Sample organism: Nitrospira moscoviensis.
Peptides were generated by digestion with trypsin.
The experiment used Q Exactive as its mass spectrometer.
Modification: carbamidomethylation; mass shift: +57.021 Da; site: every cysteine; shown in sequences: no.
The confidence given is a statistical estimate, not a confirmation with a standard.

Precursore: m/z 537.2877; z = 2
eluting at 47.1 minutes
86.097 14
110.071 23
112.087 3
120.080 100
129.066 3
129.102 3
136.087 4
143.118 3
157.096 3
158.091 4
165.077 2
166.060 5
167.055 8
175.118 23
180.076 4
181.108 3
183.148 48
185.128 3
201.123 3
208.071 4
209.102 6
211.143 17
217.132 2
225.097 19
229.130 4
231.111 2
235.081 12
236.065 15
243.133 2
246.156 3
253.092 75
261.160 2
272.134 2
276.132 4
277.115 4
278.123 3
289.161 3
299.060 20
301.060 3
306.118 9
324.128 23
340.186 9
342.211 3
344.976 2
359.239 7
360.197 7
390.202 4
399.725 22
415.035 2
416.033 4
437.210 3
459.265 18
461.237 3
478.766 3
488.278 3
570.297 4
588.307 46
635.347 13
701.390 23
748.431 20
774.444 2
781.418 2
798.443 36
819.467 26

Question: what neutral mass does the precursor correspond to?
The m/z less the proton mass (1.00728), all multiplied by 2, is 1072.561 Da.

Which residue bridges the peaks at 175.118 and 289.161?
Taking the difference yields 114.043, in agreement with asparagine (N), residue mass 114.043.

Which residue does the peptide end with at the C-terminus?
Arginine, i.e. R.

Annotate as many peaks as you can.
175.118 -> y1 +R, 289.161 -> y2 +N, 360.197 -> y3 +A, 459.265 -> y4 +V, 588.307 -> y5 +E, 701.390 -> y6 +I, 798.443 -> y7 +P, 399.725 -> y7²⁺, 129.066 -> b2 +AG, 276.132 -> b3 +F, 158.091 -> y1-NH3, 272.134 -> y2-NH3, 570.297 -> y5-H2O, 781.418 -> y7-NH3, 183.148 -> internal PI-CO, 211.143 -> internal PI, 243.133 -> internal IE, 340.186 -> internal PIE, 86.097 -> imm L/I, 112.087 -> imm R-NH3, 120.080 -> imm F

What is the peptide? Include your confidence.
AGFPIEVANR
Probability correct: 0.99

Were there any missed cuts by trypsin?
Count: 0.

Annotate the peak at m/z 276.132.
The ion observed at m/z 276.132 is b3. It represents the first 3 residues (AGF), charge 1+.

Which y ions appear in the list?
y1, y2, y3, y4, y5, y6 and y7.